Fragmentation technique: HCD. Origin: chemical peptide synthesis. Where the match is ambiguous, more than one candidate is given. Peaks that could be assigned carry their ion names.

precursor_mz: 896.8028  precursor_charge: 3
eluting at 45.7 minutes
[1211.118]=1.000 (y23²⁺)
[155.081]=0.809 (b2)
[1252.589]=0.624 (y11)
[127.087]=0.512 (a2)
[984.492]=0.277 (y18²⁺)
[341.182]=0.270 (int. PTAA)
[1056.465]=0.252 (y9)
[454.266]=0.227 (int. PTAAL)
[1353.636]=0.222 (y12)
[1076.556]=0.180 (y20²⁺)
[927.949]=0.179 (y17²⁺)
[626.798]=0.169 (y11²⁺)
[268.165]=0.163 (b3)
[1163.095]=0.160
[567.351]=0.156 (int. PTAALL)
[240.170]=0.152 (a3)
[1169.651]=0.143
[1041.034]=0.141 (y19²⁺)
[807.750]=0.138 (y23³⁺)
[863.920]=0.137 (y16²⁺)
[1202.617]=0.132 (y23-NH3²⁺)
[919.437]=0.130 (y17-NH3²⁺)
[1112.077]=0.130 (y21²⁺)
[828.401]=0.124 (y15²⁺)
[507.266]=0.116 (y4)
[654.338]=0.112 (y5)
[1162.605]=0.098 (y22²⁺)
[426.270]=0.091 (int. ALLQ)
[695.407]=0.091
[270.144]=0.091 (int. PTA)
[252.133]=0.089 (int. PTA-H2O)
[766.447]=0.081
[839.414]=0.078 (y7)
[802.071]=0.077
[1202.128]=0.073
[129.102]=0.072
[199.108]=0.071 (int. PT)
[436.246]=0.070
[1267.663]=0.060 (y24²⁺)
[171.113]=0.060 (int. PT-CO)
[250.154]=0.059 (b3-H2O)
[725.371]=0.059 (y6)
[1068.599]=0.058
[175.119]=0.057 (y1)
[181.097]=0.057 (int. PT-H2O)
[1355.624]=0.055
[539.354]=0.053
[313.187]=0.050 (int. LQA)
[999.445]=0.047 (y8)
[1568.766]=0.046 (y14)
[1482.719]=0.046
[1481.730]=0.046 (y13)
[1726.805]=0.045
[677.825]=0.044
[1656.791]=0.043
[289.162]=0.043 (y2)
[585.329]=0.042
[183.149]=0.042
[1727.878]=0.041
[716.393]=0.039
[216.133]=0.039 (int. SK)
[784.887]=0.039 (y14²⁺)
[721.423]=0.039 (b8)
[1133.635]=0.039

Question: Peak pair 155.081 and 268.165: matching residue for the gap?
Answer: The gap is 113.084, which matches leucine or isoleucine (L/I), residue mass 113.084.

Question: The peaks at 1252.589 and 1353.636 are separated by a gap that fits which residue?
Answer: That is a gap of 101.047, so it matches threonine (T) (residue mass 101.048).

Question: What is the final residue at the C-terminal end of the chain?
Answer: Arginine (R).

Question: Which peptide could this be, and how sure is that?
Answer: GPIPTAALLQASSKTPVGC(cam)NAFAFNR [99%]